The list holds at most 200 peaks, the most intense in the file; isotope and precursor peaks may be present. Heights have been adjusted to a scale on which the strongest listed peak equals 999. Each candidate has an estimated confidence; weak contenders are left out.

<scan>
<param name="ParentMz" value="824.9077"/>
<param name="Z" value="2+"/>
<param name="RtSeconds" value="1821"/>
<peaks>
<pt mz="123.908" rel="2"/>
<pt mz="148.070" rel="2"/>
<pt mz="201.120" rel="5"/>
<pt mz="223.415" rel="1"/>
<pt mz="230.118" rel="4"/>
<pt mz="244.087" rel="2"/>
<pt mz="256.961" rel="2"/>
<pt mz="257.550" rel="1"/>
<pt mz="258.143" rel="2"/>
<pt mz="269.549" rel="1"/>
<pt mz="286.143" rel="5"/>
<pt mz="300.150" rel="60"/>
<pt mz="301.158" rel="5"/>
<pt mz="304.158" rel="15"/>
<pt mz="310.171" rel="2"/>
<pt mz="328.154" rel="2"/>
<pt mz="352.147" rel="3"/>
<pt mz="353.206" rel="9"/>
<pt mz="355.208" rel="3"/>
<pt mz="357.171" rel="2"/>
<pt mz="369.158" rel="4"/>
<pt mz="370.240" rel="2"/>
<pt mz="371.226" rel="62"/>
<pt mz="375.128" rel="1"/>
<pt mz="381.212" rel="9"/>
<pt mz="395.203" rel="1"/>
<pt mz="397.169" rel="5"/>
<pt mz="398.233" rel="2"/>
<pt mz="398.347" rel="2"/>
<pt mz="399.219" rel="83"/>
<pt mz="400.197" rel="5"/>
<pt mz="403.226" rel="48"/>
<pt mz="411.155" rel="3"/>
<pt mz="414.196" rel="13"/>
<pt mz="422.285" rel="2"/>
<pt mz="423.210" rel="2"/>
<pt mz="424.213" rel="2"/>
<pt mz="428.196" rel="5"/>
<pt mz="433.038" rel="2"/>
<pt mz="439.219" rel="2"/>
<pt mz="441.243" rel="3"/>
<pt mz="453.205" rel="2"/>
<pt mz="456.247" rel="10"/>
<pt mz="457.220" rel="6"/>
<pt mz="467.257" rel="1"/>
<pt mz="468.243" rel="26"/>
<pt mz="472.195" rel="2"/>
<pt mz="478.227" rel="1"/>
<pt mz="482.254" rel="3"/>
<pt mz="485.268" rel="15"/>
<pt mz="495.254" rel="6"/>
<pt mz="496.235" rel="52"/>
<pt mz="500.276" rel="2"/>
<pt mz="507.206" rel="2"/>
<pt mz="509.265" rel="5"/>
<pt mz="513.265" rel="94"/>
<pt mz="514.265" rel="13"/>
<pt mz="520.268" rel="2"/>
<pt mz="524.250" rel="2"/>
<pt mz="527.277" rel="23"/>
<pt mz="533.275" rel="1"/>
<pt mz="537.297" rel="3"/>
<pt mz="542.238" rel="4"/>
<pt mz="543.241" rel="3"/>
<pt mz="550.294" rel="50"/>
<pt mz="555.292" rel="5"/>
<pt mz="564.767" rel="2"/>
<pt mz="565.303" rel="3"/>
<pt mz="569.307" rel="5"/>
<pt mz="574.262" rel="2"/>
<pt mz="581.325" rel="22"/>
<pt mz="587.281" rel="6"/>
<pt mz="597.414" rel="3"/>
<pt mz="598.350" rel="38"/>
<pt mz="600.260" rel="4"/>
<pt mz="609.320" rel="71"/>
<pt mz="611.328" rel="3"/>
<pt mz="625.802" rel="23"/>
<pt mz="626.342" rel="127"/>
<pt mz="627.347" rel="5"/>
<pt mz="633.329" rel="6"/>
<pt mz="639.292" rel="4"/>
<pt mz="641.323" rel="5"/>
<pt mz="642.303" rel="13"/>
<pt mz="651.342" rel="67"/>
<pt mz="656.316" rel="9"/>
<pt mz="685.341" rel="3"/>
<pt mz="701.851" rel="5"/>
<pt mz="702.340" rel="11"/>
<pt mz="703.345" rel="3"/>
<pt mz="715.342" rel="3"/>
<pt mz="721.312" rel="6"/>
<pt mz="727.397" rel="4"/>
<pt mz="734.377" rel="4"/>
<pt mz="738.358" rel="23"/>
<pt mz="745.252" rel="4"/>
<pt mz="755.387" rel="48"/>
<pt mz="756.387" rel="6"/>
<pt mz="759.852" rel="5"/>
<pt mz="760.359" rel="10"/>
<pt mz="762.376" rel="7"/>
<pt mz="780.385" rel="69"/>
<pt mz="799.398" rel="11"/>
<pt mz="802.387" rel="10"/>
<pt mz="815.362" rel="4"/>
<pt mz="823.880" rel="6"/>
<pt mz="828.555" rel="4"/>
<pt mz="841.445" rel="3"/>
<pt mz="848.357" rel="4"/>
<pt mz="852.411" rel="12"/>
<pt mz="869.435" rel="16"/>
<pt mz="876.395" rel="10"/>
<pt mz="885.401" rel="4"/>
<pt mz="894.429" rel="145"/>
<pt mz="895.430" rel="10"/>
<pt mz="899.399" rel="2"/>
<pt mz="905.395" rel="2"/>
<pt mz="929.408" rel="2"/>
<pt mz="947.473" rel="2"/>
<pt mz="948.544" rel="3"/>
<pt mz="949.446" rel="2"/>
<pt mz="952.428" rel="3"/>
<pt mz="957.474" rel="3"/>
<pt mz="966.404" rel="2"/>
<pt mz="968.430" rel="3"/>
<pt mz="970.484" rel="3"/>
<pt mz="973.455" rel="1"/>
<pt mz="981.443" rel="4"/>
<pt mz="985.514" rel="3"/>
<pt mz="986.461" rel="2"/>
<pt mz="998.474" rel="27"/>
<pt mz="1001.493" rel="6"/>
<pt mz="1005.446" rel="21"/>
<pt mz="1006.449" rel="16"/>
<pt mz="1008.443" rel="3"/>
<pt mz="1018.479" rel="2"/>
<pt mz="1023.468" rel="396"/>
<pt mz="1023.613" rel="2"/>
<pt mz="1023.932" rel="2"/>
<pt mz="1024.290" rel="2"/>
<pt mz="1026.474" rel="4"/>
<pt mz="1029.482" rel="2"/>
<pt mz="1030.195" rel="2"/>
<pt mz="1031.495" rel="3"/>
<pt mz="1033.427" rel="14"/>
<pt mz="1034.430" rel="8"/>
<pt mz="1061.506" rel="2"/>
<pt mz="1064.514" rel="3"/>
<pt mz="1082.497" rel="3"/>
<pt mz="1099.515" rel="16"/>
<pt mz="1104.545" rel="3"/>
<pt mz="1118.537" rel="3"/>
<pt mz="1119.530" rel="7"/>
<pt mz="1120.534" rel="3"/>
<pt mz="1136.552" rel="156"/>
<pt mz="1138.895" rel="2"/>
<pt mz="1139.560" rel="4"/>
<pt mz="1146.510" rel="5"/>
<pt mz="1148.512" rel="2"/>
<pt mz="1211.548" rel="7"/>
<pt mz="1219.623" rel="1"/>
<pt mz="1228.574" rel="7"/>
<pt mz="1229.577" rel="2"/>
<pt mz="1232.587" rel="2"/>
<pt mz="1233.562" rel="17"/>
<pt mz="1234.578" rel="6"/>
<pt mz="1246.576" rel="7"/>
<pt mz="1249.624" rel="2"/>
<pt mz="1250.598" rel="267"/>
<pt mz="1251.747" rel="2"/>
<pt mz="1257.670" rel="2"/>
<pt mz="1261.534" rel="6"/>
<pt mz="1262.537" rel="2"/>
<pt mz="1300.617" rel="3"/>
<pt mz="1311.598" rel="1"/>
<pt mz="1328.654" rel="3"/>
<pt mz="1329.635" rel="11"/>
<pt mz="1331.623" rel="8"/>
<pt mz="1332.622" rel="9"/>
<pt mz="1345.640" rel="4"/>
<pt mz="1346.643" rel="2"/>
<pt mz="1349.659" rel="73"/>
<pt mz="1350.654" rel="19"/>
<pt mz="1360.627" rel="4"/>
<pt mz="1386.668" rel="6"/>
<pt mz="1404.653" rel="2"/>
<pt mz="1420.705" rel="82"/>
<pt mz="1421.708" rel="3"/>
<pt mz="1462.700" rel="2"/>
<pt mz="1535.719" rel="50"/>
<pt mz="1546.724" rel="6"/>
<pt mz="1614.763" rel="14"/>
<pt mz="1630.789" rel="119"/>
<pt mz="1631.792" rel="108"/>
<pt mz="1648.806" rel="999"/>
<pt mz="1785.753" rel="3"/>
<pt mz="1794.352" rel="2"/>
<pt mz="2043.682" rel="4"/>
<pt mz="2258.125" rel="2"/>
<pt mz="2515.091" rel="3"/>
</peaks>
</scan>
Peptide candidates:
#1 IDAVNIENETFVER - 99%
Modified residues: none; Elemental formula: C71H113N19O26; Theoretical neutral mass: 1647.8104 Da; Precursor mass error: -5.8 ppm; Intensity explained: 81%; Cleavages seen: 12 of 13; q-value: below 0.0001; Observed mass: 1647.801 Da
Explained peaks: a2+ (201.12), b3+ (300.15), y2+ (304.16), a4+ (371.23), b4-H2O+ (381.21), b4+ (399.22), y3+ (403.23), a5+ (485.27), b5-H2O+ (495.25), b5-NH3+ (496.24), b5+ (513.27), b5+ 13C (514.27), y4-NH3+ (533.28), y4+ (550.29), a6+ (598.35), b6-NH3+ (609.32), y10++ (625.80), b6+ (626.34), b6+ 13C (627.35), y5-H2O+ (633.33), y5+ (651.34), y12-H2O++ (701.85), y12-NH3++ (702.34), a7+ (727.40), b7-NH3+ (738.36), b7+ (755.39), b7+ 13C (756.39), y13-NH3++ (759.85), y6-H2O+ (762.38), y6+ (780.39), b8-NH3+ (852.41), b8+ (869.44), y7+ (894.43), y7+ 13C (895.43), a9+ (970.48), b9-NH3+ (981.44), b9+ (998.47), y8-H2O+ (1005.45), y8-H2O+ 13C (1006.45), y8+ (1023.47), b10-NH3+ (1082.50), b10+ (1099.52), y9-H2O+ (1118.54), y9-NH3+ (1119.53), y9-NH3+ 13C (1120.53), y9+ (1136.55), b11-H2O+ (1228.57), b11-H2O+ 13C (1229.58), y10-H2O+ (1232.59), y10-NH3+ (1233.56), b11+ (1246.58), y10+ (1250.60), b12-NH3+ (1328.65), y11-NH3+ (1332.62), b12+ (1345.64), b12+ 13C (1346.64), y11+ (1349.66), y11+ 13C (1350.65), y12+ (1420.71), y12+ 13C (1421.71), y13+ (1535.72), parent+ (1648.81)

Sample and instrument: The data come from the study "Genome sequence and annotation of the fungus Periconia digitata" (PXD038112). Material from Periconia digitata was analysed. Sample conditions: strain: Y3 (CNCM I-4278); material: mycelium. Digestion was done with trypsin. Analysis was carried out on timsTOF Pro.